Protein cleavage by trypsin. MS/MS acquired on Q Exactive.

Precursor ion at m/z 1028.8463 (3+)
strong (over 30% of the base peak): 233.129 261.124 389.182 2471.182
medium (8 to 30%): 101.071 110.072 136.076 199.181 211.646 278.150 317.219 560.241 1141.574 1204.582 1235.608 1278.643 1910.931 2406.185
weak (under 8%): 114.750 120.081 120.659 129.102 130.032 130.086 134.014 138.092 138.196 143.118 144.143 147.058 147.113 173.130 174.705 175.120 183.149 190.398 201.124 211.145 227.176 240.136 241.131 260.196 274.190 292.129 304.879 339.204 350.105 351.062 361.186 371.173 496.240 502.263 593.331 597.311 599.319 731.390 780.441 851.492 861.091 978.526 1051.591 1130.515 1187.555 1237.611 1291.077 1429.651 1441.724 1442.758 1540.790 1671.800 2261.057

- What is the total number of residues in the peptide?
  Its length is 27 residues.

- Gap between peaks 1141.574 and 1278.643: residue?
  Observed difference: 137.069. Matching residue: histidine (H). Residue mass: 137.059.

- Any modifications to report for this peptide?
  Yes, it has oxidation on M9.

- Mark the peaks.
  147.11 y1
260.20 y2
317.22 y3
593.33 y5
978.53 y9
1141.57 y10
1278.64 y11
1441.72 y12
1540.79 y13
1671.80 y14
1910.93 y17
1130.52 y20^2+
1235.61 y22^2+
227.18 b2
129.10 y1-H2O
130.09 y1-NH3
2406.19 y22-CH4SO
1237.61 b22-H2O^2+
199.18 a2
240.14 int. PAA
339.20 int. QPL
350.11 int. SM[Oxidation]D
371.17 int. PAAM
389.18 int. PYQ
502.26 int. IPYQ
560.24 int. PLSM[Oxidation]D
599.32 int. PYQPL
101.07 Imm-Q
110.07 Imm-H
120.08 Imm-F
136.08 Imm-Y

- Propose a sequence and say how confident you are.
  1. IIPYQPLSM[Oxidation]DPAAMVYHYGQTVFEGLK	95%

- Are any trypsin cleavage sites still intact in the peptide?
  Count: 0.

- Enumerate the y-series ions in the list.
  y1, y2, y3, y5, y9, y10, y11, y12, y13, y14, y17, y20 and y22.